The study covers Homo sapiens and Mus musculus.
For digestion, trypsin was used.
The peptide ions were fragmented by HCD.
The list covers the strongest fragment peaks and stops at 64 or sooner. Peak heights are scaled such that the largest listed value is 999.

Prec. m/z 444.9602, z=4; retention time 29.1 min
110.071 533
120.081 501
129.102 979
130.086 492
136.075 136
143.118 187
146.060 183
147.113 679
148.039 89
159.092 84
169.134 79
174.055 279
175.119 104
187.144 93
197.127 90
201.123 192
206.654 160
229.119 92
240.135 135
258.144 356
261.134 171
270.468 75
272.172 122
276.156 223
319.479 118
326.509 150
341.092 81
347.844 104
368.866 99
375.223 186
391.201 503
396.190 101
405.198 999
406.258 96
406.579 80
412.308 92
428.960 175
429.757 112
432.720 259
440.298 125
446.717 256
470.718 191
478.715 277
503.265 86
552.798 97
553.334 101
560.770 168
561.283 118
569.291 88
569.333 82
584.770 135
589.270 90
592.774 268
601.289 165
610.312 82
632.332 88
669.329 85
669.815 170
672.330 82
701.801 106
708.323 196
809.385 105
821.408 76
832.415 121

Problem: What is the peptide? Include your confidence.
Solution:
1. RKEEEHM[+15.9949]IDW[+31.9898]VEK, 0.90

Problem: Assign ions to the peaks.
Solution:
b6++	405.198
y1-H2O	129.102
y1	147.113
imm. H	110.071
y1-NH3	130.086
y2-H2O	258.144
b7++	478.715
b9++	592.774
y2	276.156
y5	708.323
y3	375.223
prec-CH4SO++++	428.960
b7+++	319.479
b10++	701.801
b6	809.385
b6-H2O++	396.190
imm. W	159.092
b5	672.330
y6	821.408
b6+++	270.468

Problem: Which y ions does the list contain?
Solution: y1, y2, y3, y5 and y6.

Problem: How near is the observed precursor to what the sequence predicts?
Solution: Referenced to the computed m/z of 444.9610, the error is -1.8 ppm.

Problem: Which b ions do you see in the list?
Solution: b5, b6, b7, b9 and b10.

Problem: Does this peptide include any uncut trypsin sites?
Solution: Cleavage did not occur after R1 and K2; the total is 2.